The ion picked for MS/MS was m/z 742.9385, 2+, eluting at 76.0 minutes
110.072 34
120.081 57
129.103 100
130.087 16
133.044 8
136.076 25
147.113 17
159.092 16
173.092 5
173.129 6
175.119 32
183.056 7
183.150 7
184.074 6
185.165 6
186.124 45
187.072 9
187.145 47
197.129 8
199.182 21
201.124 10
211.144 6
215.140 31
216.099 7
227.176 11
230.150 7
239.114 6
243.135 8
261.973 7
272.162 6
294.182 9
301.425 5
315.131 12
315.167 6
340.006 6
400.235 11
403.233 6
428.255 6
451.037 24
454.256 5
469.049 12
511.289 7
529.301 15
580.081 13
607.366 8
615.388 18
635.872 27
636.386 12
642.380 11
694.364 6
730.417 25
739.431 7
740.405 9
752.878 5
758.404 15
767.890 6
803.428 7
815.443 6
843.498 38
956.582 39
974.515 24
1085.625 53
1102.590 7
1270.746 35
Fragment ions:
m/z 215.140: y2 +PV
m/z 529.301: y5 +EGK
m/z 642.380: y6 +L
m/z 315.167: b4
m/z 843.498: b9
m/z 956.582: b10 +L
m/z 1085.625: b11 +E
m/z 1270.746: b13 +GK
m/z 635.872: b13²⁺
m/z 197.129: y2-H2O
m/z 511.289: y5-H2O
m/z 739.431: b8-NH3
m/z 428.255: internal LEGK
Suggested sequence: LGGSKIVTSLEGKPV
Conf.: fairly confident, 85%
Mods: none | Elemental formula: C66H117N17O21 | Monoisotopic mass: 1483.8610 Da | Intensity explained: 27% | Bond coverage: 5 of 14 | Protein match: Cfl1 protein (cfl1l, Q7ZWD8) | Organism: Danio rerio | Neutral mass: 1483.862 Da | Residues the ladder does not order: L1-S4, K5-S9, G12-K13, P14-V15

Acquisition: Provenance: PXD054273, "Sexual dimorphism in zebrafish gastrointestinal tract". Derived from Danio rerio. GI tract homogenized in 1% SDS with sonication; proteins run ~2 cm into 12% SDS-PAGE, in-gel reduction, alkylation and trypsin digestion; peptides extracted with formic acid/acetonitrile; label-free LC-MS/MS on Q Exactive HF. Experimental condition: material: gastrointestinal tract. The digestion used trypsin. Instrument = Q Exactive HF; fragmentation = HCD.